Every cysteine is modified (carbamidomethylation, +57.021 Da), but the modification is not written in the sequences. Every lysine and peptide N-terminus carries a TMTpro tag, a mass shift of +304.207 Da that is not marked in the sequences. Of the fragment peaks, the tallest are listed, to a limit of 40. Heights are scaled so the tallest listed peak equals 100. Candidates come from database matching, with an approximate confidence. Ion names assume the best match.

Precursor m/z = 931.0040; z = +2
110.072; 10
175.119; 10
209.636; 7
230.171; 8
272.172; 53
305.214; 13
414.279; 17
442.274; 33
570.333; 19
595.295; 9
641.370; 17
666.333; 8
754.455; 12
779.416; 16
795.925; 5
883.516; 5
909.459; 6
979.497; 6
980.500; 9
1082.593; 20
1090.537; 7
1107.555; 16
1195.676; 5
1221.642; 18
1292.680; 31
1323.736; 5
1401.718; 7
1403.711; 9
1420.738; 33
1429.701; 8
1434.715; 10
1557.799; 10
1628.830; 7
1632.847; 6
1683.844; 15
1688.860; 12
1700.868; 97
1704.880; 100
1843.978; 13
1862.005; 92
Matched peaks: 110.072 = imm(H), 175.119 = y1, 272.172 = y2, 305.214 = intact tag, 414.279 = a1, 442.274 = b1, 570.333 = b2, 595.295 = y5, 641.370 = b3, 666.333 = y6, 754.455 = b4, 779.416 = y7, 979.497 = y9, 1082.593 = b7, 1090.537 = y10-NH3, 1107.555 = y10, 1195.676 = b8, 1323.736 = b10, 1401.718 = y13-H2O
Peptide: HQALQAEIAGHEPR
Confidence: confident, 99%
Modified residues: only the fixed ones | Molecular formula: C74[13C]7H130N24[15N]2O24 | Calculated monoisotopic mass: 1859.9927 Da | Precursor mass error: +0.4 ppm | Bond coverage: 11 of 13 | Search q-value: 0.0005 | Protein: Spectrin alpha chain, non-erythrocytic 1 (SPTAN1, Q13813) | Species: Homo sapiens | Order not fixed by the main ion series: A6-E7, H11-E12

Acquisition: Source species: Homo sapiens. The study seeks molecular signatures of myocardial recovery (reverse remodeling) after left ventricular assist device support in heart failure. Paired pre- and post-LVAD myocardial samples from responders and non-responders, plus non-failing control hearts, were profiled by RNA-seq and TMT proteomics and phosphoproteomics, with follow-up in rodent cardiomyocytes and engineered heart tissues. The protease here was trypsin. Analysis was carried out on Q Exactive HF-X. Note that fragments of known charge are reported as if singly charged.